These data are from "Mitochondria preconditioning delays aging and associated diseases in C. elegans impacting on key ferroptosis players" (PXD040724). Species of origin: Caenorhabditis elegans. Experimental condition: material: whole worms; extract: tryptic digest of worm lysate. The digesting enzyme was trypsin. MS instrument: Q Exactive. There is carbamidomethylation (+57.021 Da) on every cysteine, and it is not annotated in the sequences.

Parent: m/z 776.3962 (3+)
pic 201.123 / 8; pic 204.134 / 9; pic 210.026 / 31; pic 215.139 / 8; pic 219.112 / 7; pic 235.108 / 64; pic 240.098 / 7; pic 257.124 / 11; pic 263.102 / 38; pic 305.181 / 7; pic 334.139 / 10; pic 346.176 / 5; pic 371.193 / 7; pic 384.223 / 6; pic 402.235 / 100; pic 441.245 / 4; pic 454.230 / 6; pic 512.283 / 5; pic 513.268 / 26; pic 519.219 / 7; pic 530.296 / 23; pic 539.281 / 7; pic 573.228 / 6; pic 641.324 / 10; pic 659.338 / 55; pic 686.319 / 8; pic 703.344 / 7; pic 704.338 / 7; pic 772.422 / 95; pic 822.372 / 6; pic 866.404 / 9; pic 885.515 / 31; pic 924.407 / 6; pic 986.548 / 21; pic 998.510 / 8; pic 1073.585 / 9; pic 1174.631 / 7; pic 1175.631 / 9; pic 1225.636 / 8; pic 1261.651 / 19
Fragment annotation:
204.134	y2
305.181	y3
402.235	y4
530.296	y5
659.338	y6
772.422	y7
885.515	y8
986.548	y9
1073.585	y10
1174.631	y11
1261.651	y12
263.102	b2
334.139	b3
519.219	b5
703.344	b7
866.404	b8
384.223	y4-H2O
512.283	y5-H2O
513.268	y5-NH3
641.324	y6-H2O
573.228	b6-NH3
686.319	b7-NH3
235.108	a2
201.123	int SL
215.139	int TI
219.112	int FA
257.124	int ANA
371.193	int LEQ
1175.631	y11 M+1
Leading candidate: DFANAALYSLSTSTILEQPTGK
Posterior probability: 0.99
Modified residues: none; Elemental formula: C103H163N25O36; Calculated mass: 2326.1693 Da; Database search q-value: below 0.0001; Protein: Aldehyde dehydrogenase domain-containing protein (alh-10, Q18822); Protein positions: 134-155; Measured neutral mass: 2326.167 Da; Order not fixed by the main ion series: D1-F2, N4-A5, A6-L7, S9-L10, G21-K22